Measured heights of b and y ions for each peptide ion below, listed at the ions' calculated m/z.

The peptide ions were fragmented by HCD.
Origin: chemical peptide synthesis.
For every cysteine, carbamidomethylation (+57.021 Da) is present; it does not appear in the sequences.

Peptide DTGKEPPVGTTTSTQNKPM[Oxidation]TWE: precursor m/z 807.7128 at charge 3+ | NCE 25
148.060	45	y1
217.082	17	b2
334.140	63	y2
402.198	21	b4
435.187	14	y3
491.746	16	b10++
531.241	66	b5
592.793	15	b12++
628.294	24	b6
679.276	67	y5
750.862	36	b15++
799.362	100	y14++
824.415	73	b8
871.931	27	b17++
881.436	31	b9
921.413	45	y7
982.484	37	b10
993.975	47	b19++
1044.499	60	b20++
1150.520	22	y9
1237.552	35	y10

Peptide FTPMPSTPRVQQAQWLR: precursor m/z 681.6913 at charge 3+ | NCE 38
175.119	19	y1
249.123	5	b2
288.203	3	y2
474.282	2	y3
641.362	14	y10++
691.886	5	y11++
735.402	19	y12++
783.929	100	y13++
801.437	2	y6
849.449	11	y14++
897.975	25	y15++
929.495	6	y7
1028.564	6	y8

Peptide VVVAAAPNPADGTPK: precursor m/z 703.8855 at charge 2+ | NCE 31
147.113	1	y1
199.144	58	b2
244.166	8	y2
298.213	25	b3
343.179	1	y7++
345.213	1	y3
369.250	14	b4
400.201	1	y8++
402.235	10	y4
440.287	15	b5
448.727	16	y9++
484.246	5	y10++
511.324	6	b6
517.262	4	y5
555.283	1	y12++
588.299	1	y6
604.817	1	y13++
685.352	25	y7
799.394	5	y8
819.472	1	b9
896.447	100	y9
967.484	32	y10
1038.521	28	y11
1109.559	25	y12
1208.627	13	y13

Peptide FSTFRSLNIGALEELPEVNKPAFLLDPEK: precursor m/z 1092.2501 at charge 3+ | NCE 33
147.113	17	y1
235.108	4	b2
373.208	100	y3
477.246	3	b8++
488.235	15	y4
562.298	16	b10++
597.817	27	b11++
601.319	10	y5
636.353	5	y11++
639.325	6	b5
654.359	12	b12++
714.403	7	y6
718.880	18	b13++
783.402	14	b14++
798.935	37	y14++
839.441	12	b7
855.477	10	y15++
861.472	8	y7
932.509	5	y8
953.484	16	b8
1029.562	63	y9
1066.568	24	b9
1123.589	17	b10
1123.594	17	b20++
1157.656	10	y10
1194.627	42	b11
1207.639	6	b22++
1271.699	17	y11
1307.711	18	b12
1337.716	5	b24++
1370.768	8	y12
1436.753	12	b13
1451.771	9	b26++
1499.810	5	y13
1565.796	42	b14
1596.863	48	y14
1678.880	30	b15
1709.947	5	y15

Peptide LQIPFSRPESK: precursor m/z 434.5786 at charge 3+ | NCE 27
147.113	3	y1
234.145	9	y2
242.150	37	b2
352.190	1	y6++
355.234	2	b3
425.725	3	y7++
460.240	2	y4
474.251	100	y8++
530.793	29	y9++
578.311	1	b10++
594.822	3	y10++
616.341	1	y5
703.373	7	y6
850.442	8	y7
947.495	12	y8

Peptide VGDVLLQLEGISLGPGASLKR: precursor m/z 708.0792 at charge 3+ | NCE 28
157.097	9	b2
175.119	4	y1
272.124	46	b3
303.214	1	y2
364.724	12	y7++
371.193	22	b4
393.235	12	y8++
416.298	1	y3
449.777	3	y9++
484.277	25	b5
493.293	7	y10++
503.330	3	y4
549.835	2	y11++
574.367	1	y5
578.346	12	y12++
597.361	14	b6
631.389	2	y6
642.867	20	y13++
699.409	36	y14++
725.419	6	b7
728.441	20	y7
763.438	64	y15++
785.463	26	y8
819.981	100	y16++
838.503	3	b8
876.523	83	y17++
898.547	6	y9
926.057	14	y18++
967.546	3	b9
983.570	19	y19++
985.579	14	y10
1012.081	35	y20++
1024.567	4	b10
1098.663	2	y11
1137.651	2	b11
1155.684	6	y12
1224.683	1	b12
1284.727	3	y13
1394.789	1	b14
1397.811	2	y14

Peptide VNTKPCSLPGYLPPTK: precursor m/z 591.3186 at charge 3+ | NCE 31
147.113	8	y1
214.119	12	b2
248.160	4	y2
315.166	7	b3
345.213	9	y3
394.192	4	b7++
436.747	73	y8++
442.266	100	y4
443.261	22	b4
555.350	9	y5
665.347	11	y12++
665.845	6	b12++
718.413	9	y6
729.395	3	y13++
775.435	24	y7
779.919	4	y14++
787.377	31	b7
836.940	7	y15++
872.488	69	y8
900.461	14	b8
1054.535	2	b10
1217.598	2	b11
1232.634	1	y11
1329.687	5	y12
1330.682	4	b12

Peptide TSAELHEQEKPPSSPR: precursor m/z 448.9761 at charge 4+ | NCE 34
175.119	12	y1
189.087	12	b2
272.148	14	y5++
320.674	88	y6++
359.204	3	y3
384.722	2	y7++
431.218	9	y11+++
446.236	16	y4
449.243	34	y8++
468.913	6	y12+++
511.927	4	y13+++
513.272	4	y9++
535.606	9	y14+++
543.289	82	y5
564.616	5	y15+++
577.794	9	y10++
640.341	100	y6
646.323	24	y11++
702.865	5	y12++
767.386	8	y13++
768.436	8	y7
896.411	2	b8
897.479	2	y8
1025.537	4	y9
1154.580	3	y10

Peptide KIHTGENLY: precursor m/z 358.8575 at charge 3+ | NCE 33
182.081	100	y1
269.161	4	b5++
295.165	5	y2
333.682	11	b6++
379.245	13	b3
390.704	17	b7++
666.357	16	b6
780.400	33	b7

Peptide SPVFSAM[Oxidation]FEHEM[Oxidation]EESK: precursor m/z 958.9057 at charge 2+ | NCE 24
147.113	8	y1
185.092	13	b2
234.145	45	y2
284.160	36	b3
363.187	19	y3
431.229	39	b4
492.230	16	y4
518.261	15	b5
589.298	16	b6
639.265	22	y5
700.279	5	y11++
736.333	14	b7
743.795	28	y12++
768.308	19	y6
777.816	8	b13++
817.329	100	y13++
842.337	25	b14++
866.863	39	y14++
883.402	16	b8
885.853	15	b15++
905.367	36	y7
915.390	24	y15++
1012.444	19	b9
1034.410	18	y8
1149.503	18	b10
1181.478	25	y9
1278.546	16	b11
1328.513	27	y10
1399.550	24	y11
1425.581	10	b12
1486.583	37	y12
1554.624	9	b13
1633.651	19	y13
1683.667	24	b14
1732.719	4	y14
1770.699	4	b15

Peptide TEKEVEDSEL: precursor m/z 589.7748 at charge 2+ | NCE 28
132.102	100	y1
231.098	39	b2
261.145	17	y2
348.177	10	y3
358.677	3	b6++
359.193	10	b3
416.190	20	b7++
459.706	27	b8++
463.203	4	y4
488.235	31	b4
524.227	18	b9++
539.251	1	y9++
587.304	54	b5
592.246	8	y5
691.314	2	y6
716.346	43	b6
820.357	4	y7
831.373	58	b7
918.405	70	b8
948.452	36	y8
1047.448	74	b9
1077.495	3	y9

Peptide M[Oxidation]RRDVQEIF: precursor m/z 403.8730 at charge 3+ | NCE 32
166.086	42	y1
279.170	1	y2
288.140	13	b4++
337.674	7	b5++
401.703	30	b6++
466.224	100	b7++
522.766	5	b8++
575.272	1	b4
674.340	1	b5
931.441	1	b7

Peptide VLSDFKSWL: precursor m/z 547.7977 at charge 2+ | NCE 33
132.102	33	y1
213.160	75	b2
318.181	15	y2
533.308	23	y4
680.377	35	y5
795.404	19	y6
882.436	100	y7
995.520	19	y8

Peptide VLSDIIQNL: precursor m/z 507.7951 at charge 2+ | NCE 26
132.102	100	y1
213.160	20	b2
246.145	16	y2
374.203	9	y3
415.219	13	b4
528.303	38	b5
641.387	16	b6